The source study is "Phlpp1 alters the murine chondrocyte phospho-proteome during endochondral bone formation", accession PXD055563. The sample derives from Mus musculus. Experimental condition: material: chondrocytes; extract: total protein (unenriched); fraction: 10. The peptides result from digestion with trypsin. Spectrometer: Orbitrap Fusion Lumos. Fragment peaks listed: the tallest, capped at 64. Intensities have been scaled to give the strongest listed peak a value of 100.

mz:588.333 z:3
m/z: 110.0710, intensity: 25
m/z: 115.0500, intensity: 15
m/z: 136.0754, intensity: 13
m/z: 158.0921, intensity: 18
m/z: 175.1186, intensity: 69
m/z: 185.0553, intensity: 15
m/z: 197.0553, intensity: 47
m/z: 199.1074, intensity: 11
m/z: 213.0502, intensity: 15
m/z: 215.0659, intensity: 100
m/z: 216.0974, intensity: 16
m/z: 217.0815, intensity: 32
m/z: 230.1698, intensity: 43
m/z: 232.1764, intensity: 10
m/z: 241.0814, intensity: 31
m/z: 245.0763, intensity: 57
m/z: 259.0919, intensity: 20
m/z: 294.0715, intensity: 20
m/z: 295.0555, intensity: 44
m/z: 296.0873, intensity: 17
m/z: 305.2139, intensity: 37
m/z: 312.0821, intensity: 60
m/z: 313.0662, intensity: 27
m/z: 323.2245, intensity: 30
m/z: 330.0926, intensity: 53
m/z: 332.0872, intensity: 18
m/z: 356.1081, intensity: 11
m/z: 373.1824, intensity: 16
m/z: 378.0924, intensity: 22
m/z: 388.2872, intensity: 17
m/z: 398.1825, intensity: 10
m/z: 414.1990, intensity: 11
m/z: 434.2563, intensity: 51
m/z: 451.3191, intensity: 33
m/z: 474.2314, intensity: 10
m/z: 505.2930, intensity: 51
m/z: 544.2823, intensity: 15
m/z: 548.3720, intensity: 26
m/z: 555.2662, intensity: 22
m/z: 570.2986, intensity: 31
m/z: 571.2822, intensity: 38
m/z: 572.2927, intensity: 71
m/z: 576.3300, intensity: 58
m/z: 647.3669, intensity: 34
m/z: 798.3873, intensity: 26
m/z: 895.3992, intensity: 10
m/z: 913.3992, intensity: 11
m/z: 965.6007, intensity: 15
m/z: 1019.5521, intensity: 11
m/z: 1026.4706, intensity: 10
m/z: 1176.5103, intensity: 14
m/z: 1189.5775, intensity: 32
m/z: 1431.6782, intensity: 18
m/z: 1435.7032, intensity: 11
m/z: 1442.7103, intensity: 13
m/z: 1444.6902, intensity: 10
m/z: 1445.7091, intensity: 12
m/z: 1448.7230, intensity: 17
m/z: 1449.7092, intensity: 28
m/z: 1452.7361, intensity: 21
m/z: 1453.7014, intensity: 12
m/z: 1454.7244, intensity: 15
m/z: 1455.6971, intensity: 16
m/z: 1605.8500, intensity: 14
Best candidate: [+304.2071]-K[+304.2071]NNPEPWNR
Probability correct: 90%
Theoretical neutral mass: 1761.9771 Da; Intensity explained: 16%; Backbone bonds with an ion: 4 of 8; Protein: NADH dehydrogenase [ubiquinone] 1 alpha subcomplex subunit 4-like 2 (Ndufa4l2, Q4FZG9); Position in protein: 53-61; Neutral mass: 1761.977 Da
Fragment assignments:
ion	m/z
y1	175.1186
y4	572.2927
y6	798.3873
y8	1026.4706
b3	965.6007
y1-NH3	158.0921
y4-NH3	555.2662
y7-NH3	895.3992
whole tag	305.2139